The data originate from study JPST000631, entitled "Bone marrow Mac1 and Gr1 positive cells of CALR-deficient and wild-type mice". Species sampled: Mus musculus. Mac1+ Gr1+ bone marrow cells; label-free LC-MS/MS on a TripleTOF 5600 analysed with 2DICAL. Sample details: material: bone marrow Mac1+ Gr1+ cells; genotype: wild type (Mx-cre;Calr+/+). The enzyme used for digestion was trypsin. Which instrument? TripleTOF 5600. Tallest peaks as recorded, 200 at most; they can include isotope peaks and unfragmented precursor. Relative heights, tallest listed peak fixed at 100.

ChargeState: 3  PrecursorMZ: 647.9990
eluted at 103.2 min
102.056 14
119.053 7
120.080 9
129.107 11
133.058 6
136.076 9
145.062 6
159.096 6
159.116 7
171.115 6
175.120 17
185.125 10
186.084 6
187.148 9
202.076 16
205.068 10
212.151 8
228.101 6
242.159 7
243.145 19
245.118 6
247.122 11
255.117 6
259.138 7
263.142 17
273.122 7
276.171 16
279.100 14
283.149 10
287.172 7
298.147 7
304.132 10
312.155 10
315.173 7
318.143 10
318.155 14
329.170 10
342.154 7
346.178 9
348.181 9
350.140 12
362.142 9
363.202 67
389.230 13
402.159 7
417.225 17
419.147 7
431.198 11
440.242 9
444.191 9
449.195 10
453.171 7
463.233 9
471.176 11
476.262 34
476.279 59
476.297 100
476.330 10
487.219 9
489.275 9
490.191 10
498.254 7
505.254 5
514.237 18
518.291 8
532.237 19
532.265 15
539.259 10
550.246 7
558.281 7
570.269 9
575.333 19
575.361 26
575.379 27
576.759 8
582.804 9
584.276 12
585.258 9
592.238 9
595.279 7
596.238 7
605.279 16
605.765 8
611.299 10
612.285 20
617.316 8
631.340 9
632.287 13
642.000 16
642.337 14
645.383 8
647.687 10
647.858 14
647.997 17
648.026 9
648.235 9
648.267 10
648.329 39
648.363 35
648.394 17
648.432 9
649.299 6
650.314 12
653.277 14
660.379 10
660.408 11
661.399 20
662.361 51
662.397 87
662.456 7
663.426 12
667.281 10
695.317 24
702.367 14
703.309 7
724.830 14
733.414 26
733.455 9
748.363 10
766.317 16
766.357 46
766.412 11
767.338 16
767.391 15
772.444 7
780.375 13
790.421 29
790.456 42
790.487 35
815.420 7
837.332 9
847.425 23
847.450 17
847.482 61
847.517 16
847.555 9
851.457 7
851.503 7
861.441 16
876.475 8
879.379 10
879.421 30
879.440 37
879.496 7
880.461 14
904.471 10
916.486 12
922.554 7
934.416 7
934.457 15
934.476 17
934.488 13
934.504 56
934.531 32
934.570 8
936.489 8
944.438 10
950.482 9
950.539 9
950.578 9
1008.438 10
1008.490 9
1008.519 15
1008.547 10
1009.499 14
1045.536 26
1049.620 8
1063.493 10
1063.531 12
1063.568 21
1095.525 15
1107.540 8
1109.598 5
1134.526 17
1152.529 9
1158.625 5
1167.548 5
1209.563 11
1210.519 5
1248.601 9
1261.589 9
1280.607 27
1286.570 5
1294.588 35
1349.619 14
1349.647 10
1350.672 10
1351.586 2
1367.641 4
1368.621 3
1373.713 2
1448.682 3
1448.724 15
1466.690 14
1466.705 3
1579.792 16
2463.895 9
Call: IGM(+15.99)VDYALESGGASVISTR
Conf.: very strong
PTMs: oxidation on M3; Formula: C82H136N22O30S; Monoisotopic mass: 1940.9513 Da; Precursor mass error: +12.3 ppm; Measured neutral mass: 1940.975 Da
Fragment annotation:
ion	m/z
immonium E	102.056
immonium Y	136.076
b2	171.115
y1	175.120
y2-NH3	259.138
int(SGGA)	273.122
y2	276.171
int(GM(+15.99)V)	304.132
int(GASV)	315.173
b3	318.143
y3-NH3	346.178
int(DYA)	350.140
int(M(+15.99)VD)	362.142
y3	363.202
a4	389.230
b4	417.225
y4	476.279
b5-H2O	514.237
b5	532.237
y11²⁺	532.265
y5	575.361
parent-H2O³⁺	642.000
parent-H2O³⁺ M+1	642.337
y6-NH3	645.383
parent³⁺	647.997
y6	662.397
b6	695.317
y7	733.414
b7-H2O	748.363
b7	766.357
y8-H2O	772.444
y8	790.456
y9	847.450
b8-H2O	861.441
b8	879.421
y10-H2O	916.486
y10	934.488
b9	1008.438
y11-H2O	1045.536
y11	1063.531
b10	1095.525
b11-H2O	1134.526
b11	1152.529
y12-H2O	1158.625
b12	1209.563
b13	1280.607
b14-H2O	1349.619
b14	1367.641
b15-H2O	1448.724
b15	1466.690
b16	1579.792